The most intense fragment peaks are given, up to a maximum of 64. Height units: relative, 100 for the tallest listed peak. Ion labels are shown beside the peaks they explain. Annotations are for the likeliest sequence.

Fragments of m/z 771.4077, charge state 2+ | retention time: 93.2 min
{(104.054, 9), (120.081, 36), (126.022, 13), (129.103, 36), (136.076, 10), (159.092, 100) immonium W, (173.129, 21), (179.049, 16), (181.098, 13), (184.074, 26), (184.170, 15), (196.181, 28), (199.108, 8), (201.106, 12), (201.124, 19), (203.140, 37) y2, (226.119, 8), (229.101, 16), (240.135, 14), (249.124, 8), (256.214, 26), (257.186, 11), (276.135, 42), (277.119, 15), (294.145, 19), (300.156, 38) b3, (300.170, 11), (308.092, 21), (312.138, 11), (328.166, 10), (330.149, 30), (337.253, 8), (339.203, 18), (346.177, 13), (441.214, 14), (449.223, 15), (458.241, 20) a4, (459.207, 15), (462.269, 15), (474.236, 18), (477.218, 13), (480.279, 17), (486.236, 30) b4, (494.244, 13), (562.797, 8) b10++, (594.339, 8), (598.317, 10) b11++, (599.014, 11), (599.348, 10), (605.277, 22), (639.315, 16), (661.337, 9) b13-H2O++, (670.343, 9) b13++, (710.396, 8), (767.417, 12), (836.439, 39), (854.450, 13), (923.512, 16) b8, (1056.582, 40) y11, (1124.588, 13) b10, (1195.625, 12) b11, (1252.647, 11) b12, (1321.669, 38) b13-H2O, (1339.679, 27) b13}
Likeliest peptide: ADLWPRIASNAGSIA
Certainty: 99%
Mods: none
Chemical formula: C68H108N20O21
Calculated mass: 1540.7998 Da
Mass error: +0.7 ppm
Explained intensity: 34%
Bond coverage: 7 of 14
Protein match: Large ribosomal subunit protein uL14 (Rpl23, P62830)
Species: Mus musculus
Measured neutral mass: 1540.801 Da
Order taken from the database: A1-L3, P5-A8, S9-N10, I14-A15

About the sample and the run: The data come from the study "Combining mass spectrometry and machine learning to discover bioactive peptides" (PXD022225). Sample species: Mus musculus. The analysis was done without digesting the sample with a protease. Fragmentation type: HCD.